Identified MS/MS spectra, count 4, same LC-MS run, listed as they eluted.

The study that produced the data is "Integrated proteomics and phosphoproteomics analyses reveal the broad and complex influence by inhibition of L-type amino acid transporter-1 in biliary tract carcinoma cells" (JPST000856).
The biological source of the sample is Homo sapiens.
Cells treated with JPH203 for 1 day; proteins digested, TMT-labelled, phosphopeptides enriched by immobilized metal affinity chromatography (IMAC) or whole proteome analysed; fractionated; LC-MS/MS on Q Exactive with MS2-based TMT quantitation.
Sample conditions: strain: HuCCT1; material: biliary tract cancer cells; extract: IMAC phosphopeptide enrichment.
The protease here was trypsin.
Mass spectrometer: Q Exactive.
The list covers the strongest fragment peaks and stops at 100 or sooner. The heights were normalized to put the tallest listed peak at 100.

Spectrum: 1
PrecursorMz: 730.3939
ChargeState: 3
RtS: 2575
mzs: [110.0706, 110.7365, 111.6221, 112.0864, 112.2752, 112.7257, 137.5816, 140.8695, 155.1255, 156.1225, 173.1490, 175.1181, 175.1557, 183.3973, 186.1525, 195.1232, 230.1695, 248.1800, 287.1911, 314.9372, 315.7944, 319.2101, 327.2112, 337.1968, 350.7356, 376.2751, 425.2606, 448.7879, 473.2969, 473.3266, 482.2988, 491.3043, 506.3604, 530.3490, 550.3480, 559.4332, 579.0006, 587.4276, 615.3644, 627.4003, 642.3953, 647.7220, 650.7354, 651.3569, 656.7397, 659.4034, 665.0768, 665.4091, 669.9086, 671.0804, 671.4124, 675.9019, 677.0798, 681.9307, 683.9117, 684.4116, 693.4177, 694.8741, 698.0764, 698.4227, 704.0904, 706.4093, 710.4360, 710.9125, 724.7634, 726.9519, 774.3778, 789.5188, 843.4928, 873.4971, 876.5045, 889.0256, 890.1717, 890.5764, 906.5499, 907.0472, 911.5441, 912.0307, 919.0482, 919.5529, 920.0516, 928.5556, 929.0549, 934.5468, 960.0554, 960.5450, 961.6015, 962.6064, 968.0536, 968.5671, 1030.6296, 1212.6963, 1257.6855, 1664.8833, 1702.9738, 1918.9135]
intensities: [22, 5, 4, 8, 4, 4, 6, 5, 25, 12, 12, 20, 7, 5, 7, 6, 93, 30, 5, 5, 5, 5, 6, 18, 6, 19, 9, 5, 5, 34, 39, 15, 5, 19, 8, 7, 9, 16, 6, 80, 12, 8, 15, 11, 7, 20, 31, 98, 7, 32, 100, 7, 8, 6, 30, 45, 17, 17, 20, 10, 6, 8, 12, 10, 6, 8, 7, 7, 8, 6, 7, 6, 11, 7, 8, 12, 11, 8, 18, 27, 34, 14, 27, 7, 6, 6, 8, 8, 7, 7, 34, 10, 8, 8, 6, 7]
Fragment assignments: 376.2751: y1 +K(+229.16), 473.3266: y2 +P, 530.3490: y3 +G, 627.4003: y4 +P, 587.4276: b1 +(+229.16)-K(+229.16), 789.5188: b3 +TT, 890.5764: b4 +T, 961.6015: b5 +A, 710.4360: y5-H3PO4, 482.2988: y7-H3PO4²⁺, 1030.6296: b6-H3PO4, 642.3953: b8-H3PO4²⁺, 559.4332: a1, 112.0864: Imm-R-NH3, 230.1695: tag ion, 962.6064: b5 isotope
Candidates: {"(+229.16)-K(+229.16)TTTAS(+79.97)PRT(+79.97)PGPK(+229.16)": 0.99}
Mass error: -1.3 ppm | Source protein: Microtubule-actin cross-linking factor 1, isoforms 6/7 (MACF1, O94854) | Order taken from the database: S6-T9

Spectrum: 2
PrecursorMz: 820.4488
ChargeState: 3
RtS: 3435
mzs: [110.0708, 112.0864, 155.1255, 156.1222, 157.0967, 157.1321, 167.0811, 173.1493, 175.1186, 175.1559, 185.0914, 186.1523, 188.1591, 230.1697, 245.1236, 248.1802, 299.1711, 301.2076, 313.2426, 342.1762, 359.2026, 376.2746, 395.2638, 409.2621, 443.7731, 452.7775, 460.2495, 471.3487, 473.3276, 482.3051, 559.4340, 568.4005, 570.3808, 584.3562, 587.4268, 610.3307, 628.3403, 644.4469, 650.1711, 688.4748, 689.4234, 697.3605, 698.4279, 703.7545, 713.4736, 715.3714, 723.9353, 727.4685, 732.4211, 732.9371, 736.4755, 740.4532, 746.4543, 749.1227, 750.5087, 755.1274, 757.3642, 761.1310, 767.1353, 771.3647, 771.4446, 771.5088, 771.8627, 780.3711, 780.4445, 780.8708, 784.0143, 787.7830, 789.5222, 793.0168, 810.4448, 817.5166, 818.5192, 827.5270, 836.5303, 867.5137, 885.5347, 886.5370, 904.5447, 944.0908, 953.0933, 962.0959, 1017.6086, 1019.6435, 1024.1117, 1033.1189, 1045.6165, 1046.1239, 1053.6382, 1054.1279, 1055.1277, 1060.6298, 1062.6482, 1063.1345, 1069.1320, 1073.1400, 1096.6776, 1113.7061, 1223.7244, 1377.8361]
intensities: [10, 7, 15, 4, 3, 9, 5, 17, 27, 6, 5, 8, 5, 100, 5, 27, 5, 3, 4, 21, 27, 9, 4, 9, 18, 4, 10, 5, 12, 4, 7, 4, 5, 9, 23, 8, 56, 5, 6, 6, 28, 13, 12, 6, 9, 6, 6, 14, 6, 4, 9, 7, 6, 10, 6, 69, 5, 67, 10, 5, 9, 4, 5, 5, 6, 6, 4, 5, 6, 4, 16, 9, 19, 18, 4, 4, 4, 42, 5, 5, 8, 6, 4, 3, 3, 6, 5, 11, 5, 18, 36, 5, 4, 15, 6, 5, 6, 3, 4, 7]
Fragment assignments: 175.1186: y1 +R, 359.2026: y3 +PS, 460.2495: y4 +T, 628.3403: y6 +PA, 587.4268: b1 +(+229.16)-K(+229.16), 688.4748: b2 +T, 817.5166: b3 +E, 409.2621: b3²⁺, 245.1236: y2-NH3, 342.1762: y3-NH3, 610.3307: y6-H2O, 697.3605: y7-H3PO4, 810.4448: y8-H3PO4, 584.3562: y9-H3PO4²⁺, 1377.8361: y11-H3PO4, 689.4234: y11-H3PO4²⁺, 886.5370: b4-H3PO4, 443.7731: b4-H3PO4²⁺, 1096.6776: b6-H3PO4, 727.4685: b7-H3PO4²⁺, 784.0143: b8-H3PO4²⁺, 867.5137: b9-H3PO4²⁺, 559.4340: a1, 789.5222: a3, 787.7830: parent-H3PO4³⁺, 568.4005: internal-PIK(+229.16), 112.0864: Imm-R-NH3, 230.1697: tag ion
Candidates: {"(+229.16)-K(+229.16)TES(+79.97)PIK(+229.16)LS(+79.97)PATPSR": 0.99}
Mass error: +1.6 ppm | Source protein: ATPase MORC2 (MORC2, Q9Y6X9) | Order taken from the database: S4-S9, P10-A11, P13-S14

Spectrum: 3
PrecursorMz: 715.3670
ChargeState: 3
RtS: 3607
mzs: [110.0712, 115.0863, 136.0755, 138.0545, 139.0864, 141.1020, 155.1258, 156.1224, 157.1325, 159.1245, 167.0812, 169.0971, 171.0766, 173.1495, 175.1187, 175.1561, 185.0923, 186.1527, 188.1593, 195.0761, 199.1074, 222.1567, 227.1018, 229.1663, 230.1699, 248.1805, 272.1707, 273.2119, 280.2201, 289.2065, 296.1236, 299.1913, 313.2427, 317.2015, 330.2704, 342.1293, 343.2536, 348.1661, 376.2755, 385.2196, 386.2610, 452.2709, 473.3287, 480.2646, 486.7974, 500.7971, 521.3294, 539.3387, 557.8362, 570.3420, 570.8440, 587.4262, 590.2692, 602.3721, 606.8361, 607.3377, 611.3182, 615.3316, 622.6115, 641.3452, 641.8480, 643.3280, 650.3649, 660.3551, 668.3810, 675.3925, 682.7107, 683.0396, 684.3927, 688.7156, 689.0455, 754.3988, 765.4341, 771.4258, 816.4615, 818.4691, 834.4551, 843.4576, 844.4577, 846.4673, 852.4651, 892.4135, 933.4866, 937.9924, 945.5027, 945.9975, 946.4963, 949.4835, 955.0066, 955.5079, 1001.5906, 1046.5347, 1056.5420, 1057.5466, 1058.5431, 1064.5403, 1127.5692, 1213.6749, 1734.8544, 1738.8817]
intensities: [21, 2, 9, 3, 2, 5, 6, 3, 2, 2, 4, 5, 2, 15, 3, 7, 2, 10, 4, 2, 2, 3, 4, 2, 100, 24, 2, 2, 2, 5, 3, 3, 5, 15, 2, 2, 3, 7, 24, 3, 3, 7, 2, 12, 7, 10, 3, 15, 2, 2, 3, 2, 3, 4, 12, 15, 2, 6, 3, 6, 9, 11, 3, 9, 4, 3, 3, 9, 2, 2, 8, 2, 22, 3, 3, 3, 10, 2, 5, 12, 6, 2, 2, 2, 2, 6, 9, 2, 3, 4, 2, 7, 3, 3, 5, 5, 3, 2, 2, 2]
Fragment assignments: 376.2755: y1 +K(+229.16), 539.3387: y2 +Y, 668.3810: y3 +E, 765.4341: y4 +P, 317.2015: b1 +(+229.16)-S, 480.2646: b2 +Y, 643.3280: b3 +Y, 500.7971: b4²⁺ +K(+229.16), 606.8361: b6²⁺ +PD, 521.3294: y2-H2O, 650.3649: y3-H2O, 834.4551: y5-H3PO4, 949.4835: y6-H3PO4, 1046.5347: y7-H3PO4, 641.3452: b7-H3PO4²⁺, 754.3988: b9-H3PO4²⁺, 289.2065: a1, 452.2709: a2, 615.3316: a3, 682.7107: parent-H3PO4³⁺, 570.3420: internal-K(+229.16)PD, 684.3927: internal-YYK(+229.16), 136.0755: Imm-Y, 230.1699: tag ion, 607.3377: b6²⁺ isotope
Candidates: {"(+229.16)-SYYK(+229.16)PDS(+79.97)PEYK(+229.16)": 0.99}
Mass error: -2.6 ppm | Source protein: Protein polybromo-1 (PBRM1, Q86U86) | Order taken from the database: P5-D6

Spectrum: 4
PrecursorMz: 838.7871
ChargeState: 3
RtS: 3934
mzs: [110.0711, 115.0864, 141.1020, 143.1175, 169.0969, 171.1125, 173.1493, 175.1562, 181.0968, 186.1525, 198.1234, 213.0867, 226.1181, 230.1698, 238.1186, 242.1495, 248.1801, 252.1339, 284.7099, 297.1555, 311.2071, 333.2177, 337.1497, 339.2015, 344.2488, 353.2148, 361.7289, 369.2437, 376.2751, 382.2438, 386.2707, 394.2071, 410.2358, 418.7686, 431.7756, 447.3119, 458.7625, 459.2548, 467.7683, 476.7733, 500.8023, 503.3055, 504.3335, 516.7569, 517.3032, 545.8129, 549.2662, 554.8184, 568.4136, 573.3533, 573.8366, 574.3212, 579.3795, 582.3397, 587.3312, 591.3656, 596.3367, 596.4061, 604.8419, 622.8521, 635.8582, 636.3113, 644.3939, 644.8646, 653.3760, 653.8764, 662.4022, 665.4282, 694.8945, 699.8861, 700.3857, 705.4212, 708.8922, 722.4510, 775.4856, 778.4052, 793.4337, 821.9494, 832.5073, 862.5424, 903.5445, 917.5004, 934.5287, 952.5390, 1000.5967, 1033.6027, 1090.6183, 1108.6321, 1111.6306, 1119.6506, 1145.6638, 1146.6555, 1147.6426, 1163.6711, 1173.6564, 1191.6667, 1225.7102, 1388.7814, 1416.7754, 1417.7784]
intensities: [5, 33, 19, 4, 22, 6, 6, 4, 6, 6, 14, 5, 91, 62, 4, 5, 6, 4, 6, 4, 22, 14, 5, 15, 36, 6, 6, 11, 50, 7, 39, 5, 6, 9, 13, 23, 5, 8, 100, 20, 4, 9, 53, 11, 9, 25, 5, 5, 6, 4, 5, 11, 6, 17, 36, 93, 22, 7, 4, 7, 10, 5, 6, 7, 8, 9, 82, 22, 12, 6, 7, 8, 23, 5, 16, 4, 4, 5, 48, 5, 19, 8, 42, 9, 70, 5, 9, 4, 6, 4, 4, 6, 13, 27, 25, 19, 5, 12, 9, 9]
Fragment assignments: 376.2751: y1 +K(+229.16), 447.3119: y2 +A, 504.3335: y3 +G, 591.3656: y4 +S, 662.4022: y5 +A, 775.4856: y6 +L, 832.5073: y7 +G, 903.5445: y8 +A, 1000.5967: y9 +P, 500.8023: y9²⁺, 1225.7102: y11 +PQ, 386.2707: b1 +(+229.16)-R, 596.4061: b3 +PL, 516.7569: b7²⁺, 573.3533: y4-H2O, 644.3939: y5-H2O, 1111.6306: y10-NH3, 604.8419: y11-NH3²⁺, 579.3795: b3-NH3, 665.4282: b4-H3PO4, 333.2177: b4-H3PO4²⁺, 722.4510: b5-H3PO4, 361.7289: b5-H3PO4²⁺, 934.5287: b7-H3PO4, 467.7683: b7-H3PO4²⁺, 1033.6027: b8-H3PO4, 517.3032: b8-H3PO4²⁺, 1090.6183: b9-H3PO4, 545.8129: b9-H3PO4²⁺, 1191.6667: b10-H3PO4, 596.3367: b10-H3PO4²⁺, 644.8646: b11-H3PO4²⁺, 1416.7754: b12-H3PO4, 708.8922: b12-H3PO4²⁺, 568.4136: a3, 141.1020: internal-PA-CO, 143.1175: internal-GL-CO, 169.0969: internal-PA, 171.1125: internal-GL, 198.1234: internal-PQ-CO, 213.0867: internal-PD, 226.1181: internal-PQ, 242.1495: internal-AGL, 297.1555: internal-QPA, 339.2015: internal-PAGL, 394.2071: internal-PQPA, 410.2358: internal-PAGLA, 230.1698: tag ion, 1417.7784: b12-H3PO4 isotope
Candidates: {"(+229.16)-RPLS(+79.97)GPDVGTPQPAGLASGAK(+229.16)": 0.99}
Mass error: -0.6 ppm | Source protein: Serine/threonine-protein kinase PAK 4 (PAK4, O96013) | Order taken from the database: P2-L3, S4-D7, V8-T10, P11-Q12